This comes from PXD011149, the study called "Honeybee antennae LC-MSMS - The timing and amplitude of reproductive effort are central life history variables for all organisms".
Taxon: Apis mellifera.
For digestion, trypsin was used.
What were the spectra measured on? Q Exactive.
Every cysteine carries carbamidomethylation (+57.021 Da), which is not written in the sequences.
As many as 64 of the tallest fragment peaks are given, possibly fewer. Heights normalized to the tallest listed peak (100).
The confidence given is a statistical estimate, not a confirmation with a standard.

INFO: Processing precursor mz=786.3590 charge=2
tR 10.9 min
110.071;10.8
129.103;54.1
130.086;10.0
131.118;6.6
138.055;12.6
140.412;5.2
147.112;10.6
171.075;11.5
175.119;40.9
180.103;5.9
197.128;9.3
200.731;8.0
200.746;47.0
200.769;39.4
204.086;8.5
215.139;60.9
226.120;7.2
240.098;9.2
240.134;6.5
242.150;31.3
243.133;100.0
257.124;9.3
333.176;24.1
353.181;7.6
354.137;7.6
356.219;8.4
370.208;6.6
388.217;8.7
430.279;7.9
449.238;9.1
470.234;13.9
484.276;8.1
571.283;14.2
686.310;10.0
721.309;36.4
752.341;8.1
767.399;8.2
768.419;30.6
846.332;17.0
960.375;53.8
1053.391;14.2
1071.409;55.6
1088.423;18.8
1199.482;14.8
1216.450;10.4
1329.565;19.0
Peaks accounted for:
  147.11 y1 +K
  333.18 y3 +GE
  470.23 y4 +H
  571.28 y5 +T
  686.31 y6 +D
  846.33 y7 +C
  960.38 y8 +N
  1088.42 y9 +Q
  1329.57 y11 +LQ
  243.13 b2 +LE
  356.22 b3 +L
  484.28 b4 +Q
  129.10 y1-H2O
  130.09 y1-NH3
  1071.41 y9-NH3
  1199.48 y10-NH3
  721.31 y12-NH3 2+
  215.14 a2
  242.15 int LQ
  257.12 int QQ
  354.14 int DTH
  370.21 int LQQ
  110.07 Imm-H
Candidate peptides:
1) LELQQNCDTHGEK - confident
PTMs: only the fixed ones; Chemical formula: C63H102N20O25S; Calculated mass: 1570.7046 Da; Taxon: Apis mellifera; Neutral mass: 1570.703 Da